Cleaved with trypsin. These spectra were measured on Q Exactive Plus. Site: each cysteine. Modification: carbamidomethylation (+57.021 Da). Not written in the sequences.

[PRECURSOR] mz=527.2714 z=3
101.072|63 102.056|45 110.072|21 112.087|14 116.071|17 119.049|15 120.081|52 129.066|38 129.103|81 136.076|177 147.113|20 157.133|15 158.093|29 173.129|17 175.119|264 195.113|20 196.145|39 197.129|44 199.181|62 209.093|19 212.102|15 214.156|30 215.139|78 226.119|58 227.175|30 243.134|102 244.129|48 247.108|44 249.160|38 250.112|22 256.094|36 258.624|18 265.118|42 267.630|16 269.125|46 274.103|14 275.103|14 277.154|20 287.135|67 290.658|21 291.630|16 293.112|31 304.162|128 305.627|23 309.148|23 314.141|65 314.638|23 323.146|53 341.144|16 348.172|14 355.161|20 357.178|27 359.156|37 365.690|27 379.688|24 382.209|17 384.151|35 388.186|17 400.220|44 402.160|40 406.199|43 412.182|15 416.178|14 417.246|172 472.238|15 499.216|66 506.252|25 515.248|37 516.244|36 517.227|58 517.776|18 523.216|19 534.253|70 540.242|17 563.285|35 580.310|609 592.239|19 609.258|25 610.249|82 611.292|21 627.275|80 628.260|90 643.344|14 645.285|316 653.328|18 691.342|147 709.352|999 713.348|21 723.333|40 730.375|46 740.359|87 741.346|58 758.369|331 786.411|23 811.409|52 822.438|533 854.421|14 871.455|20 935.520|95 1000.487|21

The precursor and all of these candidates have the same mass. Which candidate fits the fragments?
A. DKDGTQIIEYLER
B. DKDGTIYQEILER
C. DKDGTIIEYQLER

Candidate A: DKDGTQIIEYLER.

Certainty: 0.99
Explained peaks:
101.072	immonium Q
102.056	immonium E
112.087	immonium R-NH3
136.076	immonium Y
158.093	y1-NH3
175.119	y1
199.181	int(II-CO)
215.139	int(IE-CO)
226.119	b2-H2O
227.175	int(II)
243.134	int(IE)
244.129	b2
249.160	int(YL-CO)
250.112	b5-H2O²⁺
256.094	int(DGT-H2O)
265.118	int(EY-CO)
274.103	int(DGT)
275.103	int(EY-H2O)
277.154	int(YL)
287.135	y2-NH3
290.658	y4²⁺
293.112	int(EY)
304.162	y2
314.141	b6-H2O²⁺
323.146	b6²⁺
341.144	b3-H2O
359.156	b3
379.688	b7²⁺
388.186	a4
400.220	y3-NH3
402.160	int(DGTQ)
406.199	int(IEY)
416.178	b4
417.246	y3
499.216	b5-H2O
517.227	b5
563.285	y4-NH3
580.310	y4
627.275	b6-H2O
628.260	b6-NH3
645.285	b6
691.342	y5-H2O
709.352	y5
730.375	a7
740.359	b7-H2O
741.346	b7-NH3
758.369	b7
822.438	y6
854.421	b8-NH3
871.455	b8
935.520	y7
1000.487	b9